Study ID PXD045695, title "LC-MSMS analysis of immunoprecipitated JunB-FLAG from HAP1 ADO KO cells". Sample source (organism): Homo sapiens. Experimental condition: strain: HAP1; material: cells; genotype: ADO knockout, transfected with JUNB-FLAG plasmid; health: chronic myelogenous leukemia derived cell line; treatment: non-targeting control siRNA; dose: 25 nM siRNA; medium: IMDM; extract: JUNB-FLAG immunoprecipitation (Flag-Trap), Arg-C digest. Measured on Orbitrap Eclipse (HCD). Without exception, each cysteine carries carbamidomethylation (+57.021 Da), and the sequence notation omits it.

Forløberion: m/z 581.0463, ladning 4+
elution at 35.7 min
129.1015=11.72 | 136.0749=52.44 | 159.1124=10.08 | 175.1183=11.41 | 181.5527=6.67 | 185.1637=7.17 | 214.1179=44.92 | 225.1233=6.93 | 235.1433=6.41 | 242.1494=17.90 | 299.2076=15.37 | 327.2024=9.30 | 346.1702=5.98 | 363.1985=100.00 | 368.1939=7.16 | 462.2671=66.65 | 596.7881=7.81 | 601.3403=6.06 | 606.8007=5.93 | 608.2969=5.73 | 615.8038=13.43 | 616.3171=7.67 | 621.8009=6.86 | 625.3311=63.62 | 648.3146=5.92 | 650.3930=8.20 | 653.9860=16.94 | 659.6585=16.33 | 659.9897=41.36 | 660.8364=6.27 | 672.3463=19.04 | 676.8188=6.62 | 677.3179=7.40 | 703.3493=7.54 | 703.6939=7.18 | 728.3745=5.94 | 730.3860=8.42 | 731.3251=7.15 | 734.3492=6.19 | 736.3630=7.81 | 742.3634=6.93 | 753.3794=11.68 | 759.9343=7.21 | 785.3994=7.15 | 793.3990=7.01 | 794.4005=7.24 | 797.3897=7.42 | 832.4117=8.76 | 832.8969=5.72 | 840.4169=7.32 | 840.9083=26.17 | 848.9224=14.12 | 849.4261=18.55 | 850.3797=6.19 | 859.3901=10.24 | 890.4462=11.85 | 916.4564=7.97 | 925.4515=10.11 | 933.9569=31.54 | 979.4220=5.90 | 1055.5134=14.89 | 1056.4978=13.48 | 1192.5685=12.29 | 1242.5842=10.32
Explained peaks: 175.1183 is y1 +R; 363.1985 is y3 +ST; 462.2671 is y4 +V; 625.3311 is y5 +Y; 753.3794 is y6 +Q; 1055.5134 is y10; 1192.5685 is y11 +H; 596.7881 is y11²⁺; 660.8364 is y12²⁺ +K; 797.3897 is y14²⁺ +SW; 840.9083 is y15²⁺ +S; 890.4462 is y16²⁺ +V; 933.9569 is y17²⁺ +S; 703.3493 is y19³⁺ +IQ; 214.1179 is b3 +GGV; 327.2024 is b4 +I; 848.9224 is b17²⁺; 346.1702 is y3-NH3; 608.2969 is y5-NH3; 736.3630 is y6-NH3; 368.1939 is y6-H2O²⁺; 925.4515 is y17-NH3²⁺; 840.4169 is b17-NH3²⁺; 299.2076 is a4; 242.1494 is internal-IQ; 136.0749 is immonium Y; 849.4261 is b17²⁺ M+1
Shortlist:
#1 GGVIQSVSSWKHGSGTQYVSTR, 99%
Mods: none; Molecular formula: C100H157N31O33; Calculated monoisotopic mass: 2320.1560 Da; Mass error: +0.0 ppm; Intensity explained: 63%; Backbone bonds with an ion: 14 of 21; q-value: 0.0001; Protein match: Protein ARK2N (ARK2N, Q96B23); Protein positions: 348-369; Protein's organism: Homo sapiens; Observed mass: 2320.156 Da